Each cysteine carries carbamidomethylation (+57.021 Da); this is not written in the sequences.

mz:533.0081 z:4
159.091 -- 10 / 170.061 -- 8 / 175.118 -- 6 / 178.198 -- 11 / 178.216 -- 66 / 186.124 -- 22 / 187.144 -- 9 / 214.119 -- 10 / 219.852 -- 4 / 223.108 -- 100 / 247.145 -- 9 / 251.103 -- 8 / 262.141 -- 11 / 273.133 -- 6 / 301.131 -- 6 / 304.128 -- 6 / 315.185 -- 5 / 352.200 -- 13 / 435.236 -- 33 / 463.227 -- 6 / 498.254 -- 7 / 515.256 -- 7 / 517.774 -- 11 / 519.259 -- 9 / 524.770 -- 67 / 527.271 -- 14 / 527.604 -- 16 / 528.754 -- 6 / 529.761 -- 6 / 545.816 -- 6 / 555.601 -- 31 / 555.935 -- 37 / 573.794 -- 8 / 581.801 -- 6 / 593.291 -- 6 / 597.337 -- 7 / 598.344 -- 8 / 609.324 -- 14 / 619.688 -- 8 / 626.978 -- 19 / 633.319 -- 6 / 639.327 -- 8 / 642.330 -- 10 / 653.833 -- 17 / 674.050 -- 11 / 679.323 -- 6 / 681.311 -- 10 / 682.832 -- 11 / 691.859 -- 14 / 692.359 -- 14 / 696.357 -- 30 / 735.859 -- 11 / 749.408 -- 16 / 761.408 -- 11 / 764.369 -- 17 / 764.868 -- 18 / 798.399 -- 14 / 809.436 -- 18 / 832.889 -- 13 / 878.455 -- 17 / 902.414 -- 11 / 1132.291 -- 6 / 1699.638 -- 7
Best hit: SYTIHYSDQGVEWKPYR
Reliability: 0.99
Mods: none
Formula: C98H137N25O29
Bonds covered: 12 of 16
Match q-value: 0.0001
Precursor neutral mass: 2128.003 Da
Order not fixed by the main ion series: S1-Y2, G10-V11, W13-K14, P15-Y16
Explained peaks:
| m/z | ion |
|---|---|
| 175.118 | y1+ |
| 435.236 | y3+ |
| 749.408 | y5+ |
| 878.455 | y6+ |
| 517.774 | y8++ |
| 581.801 | y9++ |
| 639.327 | y10++ |
| 682.832 | y11++ |
| 764.369 | y12++ |
| 832.889 | y13++ |
| 555.601 | y13+++ |
| 593.291 | y14+++ |
| 626.978 | y15+++ |
| 251.103 | b2+ |
| 223.108 | a2+ |
| 528.754 | parent-NH3++++ |
| 352.200 | TIH internal |
| 159.091 | immonium W |
| 555.935 | y13+++ isotope |
| 764.868 | y12++ isotope |

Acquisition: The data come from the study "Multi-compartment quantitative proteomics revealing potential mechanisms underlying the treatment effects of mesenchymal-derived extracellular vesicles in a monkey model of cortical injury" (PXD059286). In terms of species, the sample is from Macaca mulatta. Experimental condition: material: depleted plasma; health: cortical injury of primary motor cortex; time: 14 days after injury (before second infusion). Protease used: trypsin. Instrument used: Orbitrap Fusion Lumos. Fragmentation used: HCD.